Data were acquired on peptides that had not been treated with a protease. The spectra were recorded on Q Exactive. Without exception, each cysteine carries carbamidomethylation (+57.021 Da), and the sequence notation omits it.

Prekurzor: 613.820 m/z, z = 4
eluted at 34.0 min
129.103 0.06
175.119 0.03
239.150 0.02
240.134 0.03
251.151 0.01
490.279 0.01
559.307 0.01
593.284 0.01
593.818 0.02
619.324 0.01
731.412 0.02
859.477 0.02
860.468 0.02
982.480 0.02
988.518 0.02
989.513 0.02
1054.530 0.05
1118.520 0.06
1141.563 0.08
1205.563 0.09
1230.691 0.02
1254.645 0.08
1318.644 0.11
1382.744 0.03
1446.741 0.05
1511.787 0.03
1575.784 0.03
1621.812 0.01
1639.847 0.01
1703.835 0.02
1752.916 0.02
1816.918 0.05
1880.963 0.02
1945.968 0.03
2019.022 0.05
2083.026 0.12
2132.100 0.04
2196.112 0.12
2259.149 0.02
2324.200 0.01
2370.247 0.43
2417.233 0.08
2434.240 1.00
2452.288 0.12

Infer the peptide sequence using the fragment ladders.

Precursor m/z 613.820 at 4+ works out to 2451.251 Da neutral mass.

y ladder, starting at 19.018 for water plus a proton, read from the C-terminus:
y1 175.119: +156.101 = R
y(n) 593.284: +418.165 = a gap, not read here
y(n) 1118.520: +525.236 = a gap, not read here
y(n) 1205.563: +87.043 = S
y(n) 1318.644: +113.081 = L/I
y(n) 1446.741: +128.097 = K
y(n) 1575.784: +129.043 = E
y(n) 1703.835: +128.051 = Q
y(n) 1816.918: +113.083 = L/I
y(n) 1945.968: +129.050 = E
y(n) 2083.026: +137.058 = H
y(n) 2196.112: +113.086 = L/I
y(n) 2324.200: +128.088 = K
From the last y ion to the whole peptide (MH+): 128.06 = Q

Putting the steps together: QKLHELQEKLS[525.236 Da][418.165 Da]R. This is not a full sequence. I and L are not distinguished.

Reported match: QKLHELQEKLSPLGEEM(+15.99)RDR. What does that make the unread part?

The gap of 525.236 is PLGEE, calculated 525.243.
The gap of 418.165 is M(+15.99)RD, calculated 418.163.
Peptide mass: 2451.254 Da (calculated).

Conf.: 99%
Identified fragments:
* 175.119 = y1+
* 239.150 = b2-H2O+
* 240.134 = b2-NH3+
* 490.279 = b4-NH3+
* 559.307 = b9-NH3++
* 593.284 = y4+
* 619.324 = b5-NH3+
* 859.477 = b7-H2O+
* 860.468 = b7-NH3+
* 988.518 = b8-H2O+
* 989.513 = b8-NH3+
* 1054.530 = y9-CH4SO+
* 1118.520 = y9+
* 1141.563 = y10-CH4SO+
* 1205.563 = y10+
* 1230.691 = b10-NH3+
* 1254.645 = y11-CH4SO+
* 1318.644 = y11+
* 1382.744 = y12-CH4SO+
* 1446.741 = y12+
* 1511.787 = y13-CH4SO+
* 1575.784 = y13+
* 1639.847 = y14-CH4SO+
* 1703.835 = y14+
* 1752.916 = y15-CH4SO+
* 1816.918 = y15+
* 1945.968 = y16+
* 2019.022 = y17-CH4SO+
* 2083.026 = y17+
* 2132.100 = y18-CH4SO+
* 2196.112 = y18+
* 2324.200 = y19+